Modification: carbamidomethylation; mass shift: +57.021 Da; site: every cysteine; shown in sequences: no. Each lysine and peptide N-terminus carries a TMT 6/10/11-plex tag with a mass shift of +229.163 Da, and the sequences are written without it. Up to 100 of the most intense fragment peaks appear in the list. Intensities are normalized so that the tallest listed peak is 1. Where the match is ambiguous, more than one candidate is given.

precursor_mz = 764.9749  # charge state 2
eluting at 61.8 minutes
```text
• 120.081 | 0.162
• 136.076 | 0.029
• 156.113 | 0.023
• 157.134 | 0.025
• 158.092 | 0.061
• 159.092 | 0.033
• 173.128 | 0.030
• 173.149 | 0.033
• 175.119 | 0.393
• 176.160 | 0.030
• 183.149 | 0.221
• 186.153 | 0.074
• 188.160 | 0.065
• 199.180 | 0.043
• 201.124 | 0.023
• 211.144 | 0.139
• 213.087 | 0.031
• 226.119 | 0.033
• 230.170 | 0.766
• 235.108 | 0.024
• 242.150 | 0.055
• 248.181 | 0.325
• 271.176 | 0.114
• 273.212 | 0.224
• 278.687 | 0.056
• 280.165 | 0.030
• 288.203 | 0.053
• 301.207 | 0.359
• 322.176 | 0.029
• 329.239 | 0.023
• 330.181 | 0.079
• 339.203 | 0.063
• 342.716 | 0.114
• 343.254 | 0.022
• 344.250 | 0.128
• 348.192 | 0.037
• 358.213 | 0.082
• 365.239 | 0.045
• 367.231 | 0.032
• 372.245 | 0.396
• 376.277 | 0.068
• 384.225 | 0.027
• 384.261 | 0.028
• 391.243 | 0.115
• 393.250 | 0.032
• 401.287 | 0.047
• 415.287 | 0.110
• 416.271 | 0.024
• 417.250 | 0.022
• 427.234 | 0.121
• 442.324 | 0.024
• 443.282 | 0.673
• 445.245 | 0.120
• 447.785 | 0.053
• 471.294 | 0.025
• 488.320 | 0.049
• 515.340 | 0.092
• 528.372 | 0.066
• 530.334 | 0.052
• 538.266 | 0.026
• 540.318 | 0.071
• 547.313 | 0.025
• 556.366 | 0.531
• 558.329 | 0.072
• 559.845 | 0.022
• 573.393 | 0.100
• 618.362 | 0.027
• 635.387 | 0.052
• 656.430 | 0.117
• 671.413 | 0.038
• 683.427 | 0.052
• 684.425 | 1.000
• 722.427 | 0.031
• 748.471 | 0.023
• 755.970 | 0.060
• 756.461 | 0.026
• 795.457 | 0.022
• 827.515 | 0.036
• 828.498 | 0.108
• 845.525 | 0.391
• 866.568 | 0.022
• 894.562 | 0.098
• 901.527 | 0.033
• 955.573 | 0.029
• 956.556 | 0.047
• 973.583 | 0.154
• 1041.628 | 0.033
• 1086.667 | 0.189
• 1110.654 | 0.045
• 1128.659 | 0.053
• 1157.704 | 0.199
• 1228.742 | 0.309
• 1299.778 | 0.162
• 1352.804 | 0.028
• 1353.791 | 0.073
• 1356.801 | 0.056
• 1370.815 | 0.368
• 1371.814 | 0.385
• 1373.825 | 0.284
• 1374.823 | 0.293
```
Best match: AAALQPLFSLIR (prob. 99%)
Modifications: only the fixed ones | Chemical formula: C69[13C]4H122N17[15N]O17 | Calculated monoisotopic mass: 1527.9340 Da | Precursor error: +0.8 ppm | Matched intensity: 69% | Cleavages seen: 11 of 11 | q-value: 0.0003 | Precursor neutral mass: 1527.935 Da | Order taken from the database: none
Peak identities: 120.081: Imm-F | 158.092: y1-NH3 | 173.128: int SL-CO | 175.119: y1 | 183.149: int PL-CO | 201.124: int SL | 211.144: int PL | 226.119: int QP | 230.170: whole tag | 235.108: int FS | 242.150: int LQ | 271.176: y2-NH3 | 273.212: a1 | 288.203: y2 | 301.207: b1 | 330.181: int LFS-H2O | 339.203: int LQP | 344.250: a2 | 348.192: int LFS | 358.213: int PLF | 372.245: b2 | 384.225: int AALQ | 384.261: y3-NH3 | 401.287: y3 | 415.287: a3 | 443.282: b3 | 445.245: int PLFS | 471.294: y4-NH3 | 488.320: y4 | 528.372: a4 | 556.366: b4 | 558.329: int PLFSL | 618.362: y5-NH3 | 635.387: y5 | 656.430: a5 | 671.413: int PLFSLI | 684.425: b5 | 748.471: y6 | 755.970: precursor-H2O++ | 756.461: precursor-NH3++ | 827.515: y7-H2O | 828.498: y7-NH3 | 845.525: y7 | 866.568: a7 | 894.562: b7 | 955.573: y8-H2O | 956.556: y8-NH3 | 973.583: y8 | 1041.628: b8 | 1086.667: y9 | 1110.654: b9-H2O | 1128.659: b9 | 1157.704: y10 | 1228.742: y11

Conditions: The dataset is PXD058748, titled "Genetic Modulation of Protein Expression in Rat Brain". Sample organism: Rattus norvegicus. Recorded for this sample: material: whole brain. Proteins were digested with trypsin. Instrument: Orbitrap Fusion; fragmentation: HCD.